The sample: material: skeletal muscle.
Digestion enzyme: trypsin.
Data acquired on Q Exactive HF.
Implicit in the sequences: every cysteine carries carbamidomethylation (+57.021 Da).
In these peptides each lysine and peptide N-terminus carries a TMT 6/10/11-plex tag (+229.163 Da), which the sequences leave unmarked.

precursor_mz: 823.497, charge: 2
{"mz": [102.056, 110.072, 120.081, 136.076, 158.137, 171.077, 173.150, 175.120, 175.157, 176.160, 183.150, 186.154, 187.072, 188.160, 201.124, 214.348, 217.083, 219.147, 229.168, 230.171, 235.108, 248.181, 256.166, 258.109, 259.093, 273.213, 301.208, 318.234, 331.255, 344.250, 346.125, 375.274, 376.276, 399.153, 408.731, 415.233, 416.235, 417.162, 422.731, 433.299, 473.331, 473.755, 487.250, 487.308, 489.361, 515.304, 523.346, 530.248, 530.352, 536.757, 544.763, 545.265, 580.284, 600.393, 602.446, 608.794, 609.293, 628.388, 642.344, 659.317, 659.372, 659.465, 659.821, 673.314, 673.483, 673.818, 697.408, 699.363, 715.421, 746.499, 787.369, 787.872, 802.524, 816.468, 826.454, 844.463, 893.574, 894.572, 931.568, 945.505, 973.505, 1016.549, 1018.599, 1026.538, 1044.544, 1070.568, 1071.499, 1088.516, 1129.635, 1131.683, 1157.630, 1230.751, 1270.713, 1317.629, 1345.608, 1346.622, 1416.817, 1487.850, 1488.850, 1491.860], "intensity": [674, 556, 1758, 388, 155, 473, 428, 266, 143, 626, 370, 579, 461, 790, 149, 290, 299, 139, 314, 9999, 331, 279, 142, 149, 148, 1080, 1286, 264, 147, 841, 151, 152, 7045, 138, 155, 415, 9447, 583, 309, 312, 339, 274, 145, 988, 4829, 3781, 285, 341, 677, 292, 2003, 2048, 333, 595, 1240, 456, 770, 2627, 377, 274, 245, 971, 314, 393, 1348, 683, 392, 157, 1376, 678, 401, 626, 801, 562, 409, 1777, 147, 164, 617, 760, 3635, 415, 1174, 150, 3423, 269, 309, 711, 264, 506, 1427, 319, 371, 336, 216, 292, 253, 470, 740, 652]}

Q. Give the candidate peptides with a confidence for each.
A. {"ADVLSEEAILK": "99%"}

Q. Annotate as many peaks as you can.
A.
  376.276 y1
  489.361 y2
  602.446 y3
  673.483 y4
  802.524 y5
  931.568 y6
  1018.599 y7
  1131.683 y8
  1230.751 y9
  301.208 b1
  416.235 b2
  515.304 b3
  628.388 b4
  715.421 b5
  844.463 b6
  973.505 b7
  1044.544 b8
  1157.630 b9
  1270.713 b10
  697.408 b5-H2O
  826.454 b6-H2O
  1026.538 b8-H2O
  273.213 a1
  487.308 a3
  600.393 a4
  816.468 a6
  945.505 a7
  1016.549 a8
  1129.635 a9
  201.124 internal LS
  217.083 internal SE
  259.093 internal EE
  346.125 internal SEE
  417.162 internal SEEA
  102.056 Imm-E
  230.171 tag ion

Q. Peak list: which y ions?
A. y1, y2, y3, y4, y5, y6, y7, y8 and y9.